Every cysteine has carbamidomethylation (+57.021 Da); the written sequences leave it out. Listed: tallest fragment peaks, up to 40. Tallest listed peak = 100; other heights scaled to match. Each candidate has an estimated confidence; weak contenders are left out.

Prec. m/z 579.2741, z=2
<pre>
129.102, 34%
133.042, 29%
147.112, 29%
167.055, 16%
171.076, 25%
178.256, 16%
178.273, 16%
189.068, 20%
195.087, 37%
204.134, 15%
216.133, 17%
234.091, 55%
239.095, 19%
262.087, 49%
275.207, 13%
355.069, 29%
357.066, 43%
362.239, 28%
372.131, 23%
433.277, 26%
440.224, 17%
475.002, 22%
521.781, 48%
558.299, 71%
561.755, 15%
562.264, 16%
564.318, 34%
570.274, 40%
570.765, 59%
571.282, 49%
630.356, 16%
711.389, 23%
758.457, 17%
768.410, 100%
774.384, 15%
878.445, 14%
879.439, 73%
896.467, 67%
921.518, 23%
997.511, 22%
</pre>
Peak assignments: y1 +K = 147.112 | y2 +K = 275.207 | y3 +S = 362.239 | y4 +A = 433.277 | y5 +M = 564.318 | y6 +F = 711.389 | y7 +G = 768.410 | y8 +Q = 896.467 | y9 +T = 997.511 | b2 +CT = 262.087 | y1-H2O = 129.102 | y8-H2O = 878.445 | y8-NH3 = 879.439 | y8-NH3²⁺ = 440.224 | b3-H2O = 372.131 | a1 = 133.042 | a2 = 234.091 | prec-H2O²⁺ = 570.274 | prec-NH3²⁺ = 570.765 | int. SK = 216.133
Putative IDs:
#1 CTQGFMASKK: confident
PTMs: only the fixed ones
Formula: C48H80N14O15S2
Theoretical neutral mass: 1156.5369 Da
Bond coverage: 9 of 9
Protein match: Vitronectin (Vtn, P29788)
Residues: 28-37
Precursor neutral mass: 1156.534 Da

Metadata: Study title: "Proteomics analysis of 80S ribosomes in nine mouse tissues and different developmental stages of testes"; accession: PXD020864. The biological material was derived from Mus musculus. Sample conditions: material: liver; time: adult; extract: 80S ribosome (monosome) proteins. Proteins were subjected to digestion with trypsin. Instrument = Orbitrap Fusion Lumos; fragmentation = HCD.